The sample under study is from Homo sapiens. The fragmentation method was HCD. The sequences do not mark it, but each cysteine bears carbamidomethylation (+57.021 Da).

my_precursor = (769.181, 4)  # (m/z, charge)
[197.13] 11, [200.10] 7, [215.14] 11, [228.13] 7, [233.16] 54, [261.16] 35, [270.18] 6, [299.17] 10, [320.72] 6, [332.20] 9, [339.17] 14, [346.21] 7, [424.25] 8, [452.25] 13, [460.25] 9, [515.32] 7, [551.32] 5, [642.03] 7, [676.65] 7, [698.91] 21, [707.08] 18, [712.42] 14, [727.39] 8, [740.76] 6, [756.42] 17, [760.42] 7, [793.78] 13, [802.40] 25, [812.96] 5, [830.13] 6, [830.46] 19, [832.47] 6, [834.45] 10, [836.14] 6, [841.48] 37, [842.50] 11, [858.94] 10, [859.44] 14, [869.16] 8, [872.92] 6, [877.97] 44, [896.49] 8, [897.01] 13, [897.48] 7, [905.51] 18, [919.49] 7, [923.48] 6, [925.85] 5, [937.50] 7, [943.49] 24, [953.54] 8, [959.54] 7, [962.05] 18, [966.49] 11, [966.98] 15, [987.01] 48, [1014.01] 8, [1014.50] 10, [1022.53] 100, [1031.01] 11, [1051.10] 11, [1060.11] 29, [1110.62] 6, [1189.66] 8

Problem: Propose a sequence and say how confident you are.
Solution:
1. QAVGLVQGTTPVLQGLN(+0.98)GAVFRPEVPLRR (confidence 99%)

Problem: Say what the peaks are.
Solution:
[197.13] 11 ?, [200.10] 7 b2, [215.14] 11 ?, [228.13] 7 int AVG, [233.16] 54 ?, [261.16] 35 ?, [270.18] 6 int VGL, [299.17] 10 b3, [320.72] 6 y5++, [332.20] 9 ?, [339.17] 14 b4-NH3, [346.21] 7 ?, [424.25] 8 ?, [452.25] 13 b5-NH3, [460.25] 9 ?, [515.32] 7 ?, [551.32] 5 b6-NH3, [642.03] 7 ?, [676.65] 7 ?, [698.91] 21 y12++, [707.08] 18 y19+++, [712.42] 14 ?, [727.39] 8 ?, [740.76] 6 y20+++, [756.42] 17 y13++, [760.42] 7 ?, [793.78] 13 ?, [802.40] 25 ?, [812.96] 5 y14++, [830.13] 6 ?, [830.46] 19 ?, [832.47] 6 y15-H2O++, [834.45] 10 ?, [836.14] 6 y23+++, [841.48] 37 y15++, [842.50] 11 ?, [858.94] 10 ?, [859.44] 14 ?, [869.16] 8 y24+++, [872.92] 6 ?, [877.97] 44 ?, [896.49] 8 y16-H2O++, [897.01] 13 ?, [897.48] 7 ?, [905.51] 18 y16++, [919.49] 7 ?, [923.48] 6 ?, [925.85] 5 y26+++, [937.50] 7 b10-H2O, [943.49] 24 ?, [953.54] 8 y17-NH3++, [959.54] 7 ?, [962.05] 18 y17++, [966.49] 11 ?, [966.98] 15 ?, [987.01] 48 ?, [1014.01] 8 ?, [1014.50] 10 ?, [1022.53] 100 ?, [1031.01] 11 ?, [1051.10] 11 y19-H2O++, [1060.11] 29 y19++, [1110.62] 6 y20++, [1189.66] 8 y22++

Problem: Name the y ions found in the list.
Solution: y5, y12, y13, y14, y15, y16, y17, y19, y20, y22, y23, y24 and y26.

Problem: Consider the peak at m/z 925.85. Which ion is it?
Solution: m/z 925.85 is labelled y26+++, which refers to the last 26 residues (GLVQGTTPVLQGLNGAVFRPEVPLRR), charge 3+.

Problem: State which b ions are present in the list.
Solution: b2 and b3.

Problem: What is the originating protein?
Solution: D-3-phosphoglycerate dehydrogenase (PHGDH, O43175), residues 433 to 461.